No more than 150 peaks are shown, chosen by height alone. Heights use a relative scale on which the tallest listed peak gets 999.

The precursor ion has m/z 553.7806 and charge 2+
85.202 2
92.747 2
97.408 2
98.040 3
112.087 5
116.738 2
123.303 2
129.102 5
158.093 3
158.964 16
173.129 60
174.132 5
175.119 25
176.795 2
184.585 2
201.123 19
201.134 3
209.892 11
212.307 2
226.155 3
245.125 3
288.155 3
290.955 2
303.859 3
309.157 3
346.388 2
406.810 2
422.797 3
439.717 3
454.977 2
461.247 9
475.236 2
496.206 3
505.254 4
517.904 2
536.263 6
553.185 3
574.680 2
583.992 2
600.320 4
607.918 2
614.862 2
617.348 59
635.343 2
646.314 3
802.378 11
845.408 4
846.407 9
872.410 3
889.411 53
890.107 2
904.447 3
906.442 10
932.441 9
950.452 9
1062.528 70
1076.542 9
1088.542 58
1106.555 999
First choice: TVSSDRGAASR [90%]
Molecular formula: C42H75N17O18
Monoisotopic mass: 1105.5476 Da
Precursor mass error: -0.9 ppm
Backbone bonds with an ion: 6 of 10
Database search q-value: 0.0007
Protein match: Putative Surface associated S-layer protein (NCAV_0187, A0A2K5AP30)
Taxon: Candidatus Nitrosocaldus
Termini: one end was not made by the enzyme
Order not shown by the fragments: T1-V2, S4-D5, G7-A9
Assigned peaks: 175.119 [y1]; 461.247 [y5]; 617.348 [y6]; 906.442 [y9]; 201.123 [b2]; 288.155 [b3]; 646.314 [b6]; 845.408 [b9]; 932.441 [b10]; 158.093 [y1-NH3]; 245.125 [y2-NH3]; 600.320 [y6-NH3]; 802.378 [y8-NH3]; 889.411 [y9-NH3]; 173.129 [a2]; 904.447 [a10]; 1106.555 [precursor]; 112.087 [imm(R-NH3)]; 174.132 [a2 isotope]

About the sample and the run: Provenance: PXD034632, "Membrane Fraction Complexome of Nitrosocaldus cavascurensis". Organism(s): Candidatus Nitrosocaldus cavascurensis. The study investigates the subunit composition of the archaeal ammonia monooxygenase (AMO) complex using blue-native PAGE complexome profiling of membrane protein complexes. This dataset covers the thermophilic ammonia-oxidizing archaeon Nitrosocaldus cavascurensis, grown as a bioreactor batch culture; selected gel bands from one membrane preparation were analysed by mass spectrometry. Conditions of this sample: material: cell membrane fraction; medium: freshwater medium with 1 mM ammonium chloride and 1 mM pyruvate; setting: bioreactor batch culture at 68 °C, pH 7.0; extract: n-dodecyl-beta-D-maltoside solubilized membrane proteins, blue-native PAGE gel bands. Protease: trypsin. Which instrument? Q Exactive HF. These are deconvoluted peaks, so an ion of higher charge, the precursor included, can appear at its 1+ m/z.